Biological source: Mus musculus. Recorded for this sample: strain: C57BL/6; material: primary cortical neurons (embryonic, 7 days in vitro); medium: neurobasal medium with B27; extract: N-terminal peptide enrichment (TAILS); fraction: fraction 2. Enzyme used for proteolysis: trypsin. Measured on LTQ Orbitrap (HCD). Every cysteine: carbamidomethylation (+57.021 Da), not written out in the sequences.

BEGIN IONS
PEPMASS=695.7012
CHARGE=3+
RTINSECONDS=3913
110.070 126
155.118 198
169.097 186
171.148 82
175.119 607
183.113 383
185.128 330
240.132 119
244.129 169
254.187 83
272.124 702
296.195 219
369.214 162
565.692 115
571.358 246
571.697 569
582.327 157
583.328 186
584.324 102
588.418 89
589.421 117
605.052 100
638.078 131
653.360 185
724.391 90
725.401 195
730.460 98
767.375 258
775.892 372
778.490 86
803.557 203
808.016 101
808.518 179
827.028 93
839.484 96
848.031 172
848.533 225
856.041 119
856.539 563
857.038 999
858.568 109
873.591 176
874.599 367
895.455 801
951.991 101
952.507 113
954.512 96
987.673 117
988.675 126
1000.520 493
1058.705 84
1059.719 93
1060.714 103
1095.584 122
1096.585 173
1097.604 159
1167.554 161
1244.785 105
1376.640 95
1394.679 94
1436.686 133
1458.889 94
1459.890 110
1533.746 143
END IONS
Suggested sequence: [Dimethyl]-GPLPAAPPTAPERQPSWER
Reliability: low
Observed mass: 2084.082 Da
Matched peaks:
mz,ion
155.118,a(2)
175.119,y(1)
183.113,b(2)
240.132,int. PAA
296.195,b(3)
767.375,y(13)-NH3^2+
775.892,y(13)^2+
895.455,y(16)^2+
951.991,y(17)^2+
1000.520,y(18)^2+
1167.554,y(9)-NH3
1436.686,y(12)-NH3
1533.746,y(13)-NH3